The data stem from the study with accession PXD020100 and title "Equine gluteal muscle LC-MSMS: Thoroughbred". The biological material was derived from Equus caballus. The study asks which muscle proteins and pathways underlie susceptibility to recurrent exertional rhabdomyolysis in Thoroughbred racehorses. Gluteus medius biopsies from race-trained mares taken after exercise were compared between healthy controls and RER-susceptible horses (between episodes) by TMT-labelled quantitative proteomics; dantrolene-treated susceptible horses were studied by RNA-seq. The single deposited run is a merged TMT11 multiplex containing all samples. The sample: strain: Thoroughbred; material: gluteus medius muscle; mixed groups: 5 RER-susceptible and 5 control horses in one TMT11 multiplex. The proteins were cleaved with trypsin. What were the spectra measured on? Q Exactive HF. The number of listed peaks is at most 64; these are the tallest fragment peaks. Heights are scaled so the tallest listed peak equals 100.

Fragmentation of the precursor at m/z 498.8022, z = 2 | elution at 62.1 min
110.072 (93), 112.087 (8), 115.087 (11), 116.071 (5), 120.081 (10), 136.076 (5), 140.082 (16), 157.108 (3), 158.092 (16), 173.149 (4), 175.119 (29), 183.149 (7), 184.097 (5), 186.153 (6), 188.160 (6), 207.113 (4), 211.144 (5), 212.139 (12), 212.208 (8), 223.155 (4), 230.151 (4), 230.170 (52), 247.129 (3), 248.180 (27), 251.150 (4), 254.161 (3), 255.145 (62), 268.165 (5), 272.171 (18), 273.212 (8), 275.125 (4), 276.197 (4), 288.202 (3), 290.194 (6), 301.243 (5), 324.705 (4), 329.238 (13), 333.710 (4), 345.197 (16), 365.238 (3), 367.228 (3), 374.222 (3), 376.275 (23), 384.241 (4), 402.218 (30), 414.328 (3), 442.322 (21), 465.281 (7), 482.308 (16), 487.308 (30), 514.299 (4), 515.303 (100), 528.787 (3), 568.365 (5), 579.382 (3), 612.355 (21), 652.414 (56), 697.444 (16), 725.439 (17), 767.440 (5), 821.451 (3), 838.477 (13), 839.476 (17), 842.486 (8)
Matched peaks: y1 = 175.119, y2 = 272.171, y4 = 482.308, y6 = 652.414, b1 = 345.197, b2 = 402.218, b3 = 515.303, b4 = 612.355, b5 = 725.439, y1-18 = 157.108, y1-17 = 158.092, y2-18 = 254.161, y2-17 = 255.145, y4-17 = 465.281, a2 = 374.222, a3 = 487.308, a5 = 697.444, internal LP-28 = 183.149, internal LP = 211.144, internal GLP = 268.165, Imm-R-17 = 112.087, whole tag = 230.170
Possible identities:
1. [+229.1629]-DGLPLPR - near certain
Theoretical neutral mass: 995.5967 Da
Explained intensity: 57%
Cleavages seen: 6 of 6
Residues whose order the peaks leave open: none